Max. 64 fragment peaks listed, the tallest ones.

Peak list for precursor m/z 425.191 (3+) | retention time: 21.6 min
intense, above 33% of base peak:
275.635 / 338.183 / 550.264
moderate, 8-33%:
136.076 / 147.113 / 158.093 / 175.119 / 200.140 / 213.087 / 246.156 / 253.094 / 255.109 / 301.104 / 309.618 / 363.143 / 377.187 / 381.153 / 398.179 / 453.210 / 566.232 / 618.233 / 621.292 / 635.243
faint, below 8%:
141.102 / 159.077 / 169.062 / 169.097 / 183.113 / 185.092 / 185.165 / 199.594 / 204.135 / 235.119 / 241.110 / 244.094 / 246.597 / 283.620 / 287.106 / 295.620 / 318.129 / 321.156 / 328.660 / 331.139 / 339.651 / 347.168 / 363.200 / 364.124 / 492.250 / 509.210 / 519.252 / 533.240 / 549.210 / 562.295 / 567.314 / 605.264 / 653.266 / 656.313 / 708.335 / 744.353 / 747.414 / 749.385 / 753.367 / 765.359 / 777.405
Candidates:
1. HDQQGSAPDYR 0.99
Mods: none | Theoretical neutral mass: 1272.5483 Da | Share of listed intensity explained: 60% | Bonds covered: 9 of 10 | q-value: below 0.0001 | Observed mass: 1272.551 Da | Order not fixed by the main ion series: H1-D2
Peak labels: y1+ 175.12, y2+ 338.18, y3+ 453.21, y4+ 550.26, y4++ 275.64, y6+ 708.34, y7+ 765.36, b2+ 253.09, b3+ 381.15, b4+ 509.21, b4++ 255.11, b5+ 566.23, b5++ 283.62, b6+ 653.27, y1-NH3+ 158.09, y2-NH3+ 321.16, y4-NH3+ 533.24, b3-H2O+ 363.14, b3-NH3+ 364.12, b4-NH3++ 246.60, b5-NH3+ 549.21, b6-H2O++ 318.13, internal AP-CO 141.10, internal SA 159.08, internal AP 169.10, internal PD-CO 185.09, internal PD 213.09, internal DQ 244.09, immonium Y 136.08

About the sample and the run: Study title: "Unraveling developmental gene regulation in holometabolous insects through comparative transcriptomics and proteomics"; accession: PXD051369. The sample was prepared from Bombyx mori. Recorded for this sample: material: whole animal; time: pupa, day 3 post-pupation; stage: pupa. Proteins were cut into peptides with trypsin. Note that the data were acquired on Orbitrap Exploris 480 with HCD fragmentation.